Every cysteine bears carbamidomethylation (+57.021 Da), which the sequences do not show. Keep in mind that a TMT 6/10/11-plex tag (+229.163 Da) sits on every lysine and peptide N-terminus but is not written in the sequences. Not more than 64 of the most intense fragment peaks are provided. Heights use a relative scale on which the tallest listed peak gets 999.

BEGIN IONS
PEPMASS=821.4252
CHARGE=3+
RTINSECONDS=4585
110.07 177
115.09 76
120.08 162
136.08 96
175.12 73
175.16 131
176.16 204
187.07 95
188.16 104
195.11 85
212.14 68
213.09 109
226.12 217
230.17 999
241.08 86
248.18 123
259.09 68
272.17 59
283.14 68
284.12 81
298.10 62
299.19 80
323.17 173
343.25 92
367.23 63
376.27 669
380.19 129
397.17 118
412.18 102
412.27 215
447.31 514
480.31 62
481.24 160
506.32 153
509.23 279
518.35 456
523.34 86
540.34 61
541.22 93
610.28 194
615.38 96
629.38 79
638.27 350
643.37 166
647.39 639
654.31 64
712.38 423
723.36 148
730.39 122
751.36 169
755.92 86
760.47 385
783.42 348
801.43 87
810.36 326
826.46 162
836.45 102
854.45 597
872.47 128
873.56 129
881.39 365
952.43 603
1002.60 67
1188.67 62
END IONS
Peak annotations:
230.17: tag ion
376.27: y1
647.39: y4
952.43: b7
854.45: b7-H3PO4
447.31: y2
518.35: y3
712.38: b5-H3PO4
760.47: y5
881.39: b6
638.27: internal PPQGEE
783.42: b6-H3PO4
810.36: b5
509.23: internal PPQGE
226.12: internal PQ
412.27: b2-H3PO4
323.17: internal PPQ
380.19: internal PPQG
873.56: y6
397.17: b1
412.18: internal PQGE
187.07: internal DA
541.22: internal PQGEE
755.92: y12^2
241.08: internal EE-H2O
195.11: internal PP
629.38: y4-H2O
283.14: internal PQG
259.09: internal EE
1002.60: y7
654.31: internal PQGEEL
1188.67: y9
540.34: b3-H3PO4
Rank 1: S(ph)LQGDAAPPQGEELIEAAK (0.99)
Modified residues: phosphorylation on S1; Theoretical neutral mass: 2461.2507 Da; Precursor error: +1.2 ppm; Explained intensity: 71%; Species: Homo sapiens; Order not fixed by the main ion series: L2-D5, P8-Q10, G11-E12

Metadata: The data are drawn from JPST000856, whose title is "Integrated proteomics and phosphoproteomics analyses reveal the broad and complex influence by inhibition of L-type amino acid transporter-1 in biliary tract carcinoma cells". The material is from Homo sapiens. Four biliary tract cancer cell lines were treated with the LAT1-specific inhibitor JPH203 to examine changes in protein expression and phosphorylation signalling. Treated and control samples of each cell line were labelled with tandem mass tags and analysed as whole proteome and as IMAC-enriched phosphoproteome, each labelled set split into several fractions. The sample: strain: KKU-213; material: biliary tract cancer cells; extract: IMAC phosphopeptide enrichment. Peptides were generated by digestion with trypsin. Data acquired on Q Exactive.